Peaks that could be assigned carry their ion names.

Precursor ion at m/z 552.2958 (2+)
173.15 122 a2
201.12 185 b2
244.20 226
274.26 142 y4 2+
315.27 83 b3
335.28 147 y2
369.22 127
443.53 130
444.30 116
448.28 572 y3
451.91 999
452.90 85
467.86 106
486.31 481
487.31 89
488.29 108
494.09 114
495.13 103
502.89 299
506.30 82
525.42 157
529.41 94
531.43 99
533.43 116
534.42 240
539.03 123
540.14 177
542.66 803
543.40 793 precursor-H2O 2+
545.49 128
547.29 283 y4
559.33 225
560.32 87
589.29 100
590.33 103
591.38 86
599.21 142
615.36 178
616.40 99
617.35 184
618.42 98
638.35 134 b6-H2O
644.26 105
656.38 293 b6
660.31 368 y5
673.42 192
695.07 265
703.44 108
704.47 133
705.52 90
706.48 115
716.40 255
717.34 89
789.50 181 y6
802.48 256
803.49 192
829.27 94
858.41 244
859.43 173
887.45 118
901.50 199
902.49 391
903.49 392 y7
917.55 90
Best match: SLNELVIC[+57.0215]R
P(correct): 0.99
Mods: carbamidomethylation on C8; Calculated monoisotopic mass: 1102.5805 Da; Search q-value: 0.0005; Precursor neutral mass: 1102.577 Da; Residues the ladder does not order: S1-L2, C8-R9

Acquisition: The sample was prepared from Magallana gigas. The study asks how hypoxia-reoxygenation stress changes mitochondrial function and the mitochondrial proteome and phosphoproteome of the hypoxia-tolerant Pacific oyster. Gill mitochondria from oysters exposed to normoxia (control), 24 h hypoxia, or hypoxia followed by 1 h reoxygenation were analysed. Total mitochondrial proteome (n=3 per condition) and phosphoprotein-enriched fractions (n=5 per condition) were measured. Proteins were cut into peptides with trypsin. Fragment tolerance: 0.5 m/z.